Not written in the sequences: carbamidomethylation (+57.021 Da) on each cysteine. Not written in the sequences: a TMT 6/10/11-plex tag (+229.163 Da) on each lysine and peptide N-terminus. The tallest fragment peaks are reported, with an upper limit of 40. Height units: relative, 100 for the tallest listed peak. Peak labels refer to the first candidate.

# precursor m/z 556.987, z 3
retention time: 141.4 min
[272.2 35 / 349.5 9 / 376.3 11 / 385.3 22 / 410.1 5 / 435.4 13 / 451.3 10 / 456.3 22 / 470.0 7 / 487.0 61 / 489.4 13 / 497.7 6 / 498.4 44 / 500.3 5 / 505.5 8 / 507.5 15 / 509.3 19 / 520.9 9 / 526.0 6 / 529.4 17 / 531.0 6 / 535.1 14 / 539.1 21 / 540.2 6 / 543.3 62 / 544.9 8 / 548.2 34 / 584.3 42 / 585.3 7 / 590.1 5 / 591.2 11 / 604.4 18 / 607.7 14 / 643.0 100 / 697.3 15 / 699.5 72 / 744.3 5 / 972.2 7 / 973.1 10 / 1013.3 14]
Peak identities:
mz,ion
272.2,y(2) +PR
385.3,y(3) +I
456.3,y(4) +A
584.3,y(5) +Q
697.3,y(6) +I
349.5,y(6)++
451.3,b(6)++
487.0,b(7)++ +A
607.7,b(9)++ +IQ
643.0,b(10)++ +A
699.5,b(11)++ +I
543.3,b(8)++ or a(3)
585.3,y(5) 13C
Ranking:
* LDLSENAIQAIPR | 90%
Chemical formula: C70[13C]4H126N19[15N]O23
Calculated monoisotopic mass: 1667.9409 Da
Intensity explained: 58%
Protein: Slit homolog 1 protein (SLIT1, O75093)
Protein's organism: Homo sapiens
Neutral mass: 1667.939 Da
Order taken from the database: L1-N6, P12-R13

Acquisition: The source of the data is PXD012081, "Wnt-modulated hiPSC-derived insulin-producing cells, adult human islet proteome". Sample source (organism): Homo sapiens. Sample conditions: run type: fraction series; material: hiPSC-derived pancreatic endocrine cells and adult pancreatic islets (mixed in TMT pool); extract: basic pH reversed-phase peptide fraction. Proteins were digested with trypsin. Instrument: Orbitrap Fusion (fragmentation by CID). Fragment masses are of low resolution, good to about 0.5 m/z.